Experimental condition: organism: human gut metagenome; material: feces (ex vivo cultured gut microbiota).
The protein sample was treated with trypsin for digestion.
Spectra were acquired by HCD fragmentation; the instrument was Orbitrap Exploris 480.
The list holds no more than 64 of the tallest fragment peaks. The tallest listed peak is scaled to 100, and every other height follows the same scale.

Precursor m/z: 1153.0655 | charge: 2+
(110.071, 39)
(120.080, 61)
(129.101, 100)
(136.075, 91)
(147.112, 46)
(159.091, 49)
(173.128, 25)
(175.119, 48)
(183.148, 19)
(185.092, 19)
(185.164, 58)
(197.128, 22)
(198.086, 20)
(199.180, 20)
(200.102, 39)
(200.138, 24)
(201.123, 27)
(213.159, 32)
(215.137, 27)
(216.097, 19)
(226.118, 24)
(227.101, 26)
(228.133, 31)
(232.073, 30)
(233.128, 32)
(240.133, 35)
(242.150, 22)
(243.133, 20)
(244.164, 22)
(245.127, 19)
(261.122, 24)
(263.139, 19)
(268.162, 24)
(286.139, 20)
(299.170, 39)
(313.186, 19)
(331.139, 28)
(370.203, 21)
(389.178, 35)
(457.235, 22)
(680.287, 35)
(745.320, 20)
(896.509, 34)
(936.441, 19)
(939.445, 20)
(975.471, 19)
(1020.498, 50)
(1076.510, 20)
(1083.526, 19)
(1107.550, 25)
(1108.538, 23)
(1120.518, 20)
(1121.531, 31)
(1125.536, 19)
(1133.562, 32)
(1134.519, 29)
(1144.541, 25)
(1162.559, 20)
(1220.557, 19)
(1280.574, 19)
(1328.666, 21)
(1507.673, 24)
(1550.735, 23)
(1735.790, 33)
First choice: AQVASISAADEEIGGLIADAM(ox)EK
Probability correct: 90%
Mods: oxidation on M21; Formula: C96H161N25O38S; Share of listed intensity explained: 24%; Bonds covered: 9 of 22; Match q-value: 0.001
Peaks accounted for: {"y1-H2O": 129.101, "y1": 147.112, "b2": 200.102, "b3": 299.170, "b4": 370.203, "b5": 457.235, "y6": 680.287, "y10": 1020.498, "y22-H2O^2": 1108.538, "y11": 1133.562, "precursor-NH3^2": 1144.541, "y17": 1735.790}